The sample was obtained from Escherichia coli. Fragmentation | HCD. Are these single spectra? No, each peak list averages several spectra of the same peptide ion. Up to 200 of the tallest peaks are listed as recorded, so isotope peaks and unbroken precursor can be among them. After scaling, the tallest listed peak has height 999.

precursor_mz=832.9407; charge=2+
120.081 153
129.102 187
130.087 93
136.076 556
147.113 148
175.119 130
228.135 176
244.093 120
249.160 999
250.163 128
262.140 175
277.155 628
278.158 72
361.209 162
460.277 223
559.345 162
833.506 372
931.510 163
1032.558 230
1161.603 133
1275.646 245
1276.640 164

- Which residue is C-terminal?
  It is lysine (K).

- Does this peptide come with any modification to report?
  None.

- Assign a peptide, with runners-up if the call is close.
  1. YIINETSDAVVVVDK [99%]

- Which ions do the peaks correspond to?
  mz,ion
249.160,a2
277.155,b2
136.076,imm Y
1275.646,y12
1032.558,y10
460.277,y4
129.102,y1-H2O
228.135,internal IN
262.140,y2
1276.640,y12+i
931.510,y9
361.209,y3
559.345,y5
147.113,y1
1161.603,y11
250.163,a2+i
244.093,internal NE
130.087,y1-NH3
278.158,b2+i

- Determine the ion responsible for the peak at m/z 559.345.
  m/z 559.345 is identified as y5, representing the last 5 residues (VVVDK), charge 1+.